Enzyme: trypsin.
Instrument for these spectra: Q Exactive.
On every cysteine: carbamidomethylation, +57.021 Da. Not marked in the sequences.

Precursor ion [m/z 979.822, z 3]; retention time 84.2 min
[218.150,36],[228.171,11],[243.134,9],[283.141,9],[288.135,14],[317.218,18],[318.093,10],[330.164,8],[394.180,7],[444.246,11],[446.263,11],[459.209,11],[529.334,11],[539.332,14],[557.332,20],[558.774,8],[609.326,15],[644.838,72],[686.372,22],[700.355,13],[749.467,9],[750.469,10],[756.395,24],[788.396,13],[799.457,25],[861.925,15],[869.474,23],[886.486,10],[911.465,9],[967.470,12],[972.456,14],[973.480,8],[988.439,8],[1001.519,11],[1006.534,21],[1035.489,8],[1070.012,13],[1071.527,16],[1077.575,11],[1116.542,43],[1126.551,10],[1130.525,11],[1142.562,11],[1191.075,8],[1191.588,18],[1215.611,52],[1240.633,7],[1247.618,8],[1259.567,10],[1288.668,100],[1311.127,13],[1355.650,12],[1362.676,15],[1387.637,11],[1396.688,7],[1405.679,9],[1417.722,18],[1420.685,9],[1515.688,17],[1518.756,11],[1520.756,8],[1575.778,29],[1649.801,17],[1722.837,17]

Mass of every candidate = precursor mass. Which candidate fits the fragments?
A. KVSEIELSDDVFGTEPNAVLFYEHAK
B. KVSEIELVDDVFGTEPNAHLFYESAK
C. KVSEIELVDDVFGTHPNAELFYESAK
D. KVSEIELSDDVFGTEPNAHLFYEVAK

The peptide is KVSEIELSDDVFGTEPNAHLFYEVAK (D). How many b and y ions match? 30 for A, 12 for B, 12 for C and 36 for D.

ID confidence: 99%
Ion assignments: 218.150 is y(2) | 317.218 is y(3) | 446.263 is y(4) | 609.326 is y(5) | 756.395 is y(6) | 869.474 is y(7) | 1006.534 is y(8) | 1077.575 is y(9) | 1288.668 is y(11) | 644.838 is y(11)^2 | 1417.722 is y(12) | 1518.756 is y(13) | 1575.778 is y(14) | 788.396 is y(14)^2 | 1722.837 is y(15) | 861.925 is y(15)^2 | 911.465 is y(16)^2 | 1070.012 is y(19)^2 | 1126.551 is y(20)^2 | 1191.075 is y(21)^2 | 1247.618 is y(22)^2 | 1355.650 is y(24)^2 | 228.171 is b(2) | 444.246 is b(4) | 557.332 is b(5) | 686.372 is b(6) | 799.457 is b(7) | 886.486 is b(8) | 1001.519 is b(9) | 1116.542 is b(10) | 558.774 is b(10)^2 | 1215.611 is b(11) | 1362.676 is b(12) | 1520.756 is b(14) | 1649.801 is b(15) | 1311.127 is b(23)^2 | 700.355 is y(12)-H2O^2 | 1396.688 is y(25)-NH3^2 | 529.334 is a(5) | 243.134 is int. EI | 283.141 is int. PNA | 318.093 is int. SDD | 330.164 is int. SEI | 459.209 is int. SEIE